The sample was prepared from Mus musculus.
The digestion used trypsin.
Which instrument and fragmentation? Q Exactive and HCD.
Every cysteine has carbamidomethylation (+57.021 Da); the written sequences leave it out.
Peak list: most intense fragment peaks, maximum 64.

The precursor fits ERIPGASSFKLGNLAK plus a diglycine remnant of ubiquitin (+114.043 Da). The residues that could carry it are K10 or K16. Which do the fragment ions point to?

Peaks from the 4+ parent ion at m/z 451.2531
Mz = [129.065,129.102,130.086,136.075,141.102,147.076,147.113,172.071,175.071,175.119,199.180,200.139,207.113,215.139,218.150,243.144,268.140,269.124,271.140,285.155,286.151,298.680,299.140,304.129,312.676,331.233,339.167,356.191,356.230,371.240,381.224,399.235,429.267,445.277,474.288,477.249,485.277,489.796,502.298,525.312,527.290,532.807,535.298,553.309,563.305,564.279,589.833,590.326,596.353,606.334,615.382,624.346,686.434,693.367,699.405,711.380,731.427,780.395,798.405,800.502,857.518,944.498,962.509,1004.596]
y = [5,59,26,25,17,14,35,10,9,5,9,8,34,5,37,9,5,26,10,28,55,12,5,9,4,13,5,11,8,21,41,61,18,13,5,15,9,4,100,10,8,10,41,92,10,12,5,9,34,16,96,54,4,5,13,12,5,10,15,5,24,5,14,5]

The modified site is K10, giving ERIPGASSFK[GG]LGNLAK. Ion evidence (y2 at 218.150, y5 at 502.298 and y6 at 615.382) fits K10, not K16.

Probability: 0.99
Assigned peaks:
ion	m/z
int. GA	129.07
y1-H2O	129.10
y1-NH3	130.09
int. SS-CO	147.08
y1	147.11
int. GN	172.07
int. SS	175.07
y2-H2O	200.14
y2	218.15
b2-H2O	268.14
b2-NH3	269.12
int. LGN	285.16
b2	286.15
b6++	312.68
y3	331.23
b7++	356.19
int. K[GG]L	356.23
a3	371.24
b3-H2O	381.22
b3	399.24
y7++	429.27
y4	445.28
int. SFK[GG]	477.25
y5	502.30
a5	525.31
int. K[GG]LGN	527.29
b5-H2O	535.30
b5	553.31
int. SSFK[GG]	564.28
y10++	589.83
int. SFK[GG]L	590.33
a6	596.35
b6-H2O	606.33
y6	615.38
b6	624.35
b7-H2O	693.37
b7	711.38
b8-H2O	780.40
b8	798.41
y7	857.52
y8	1004.60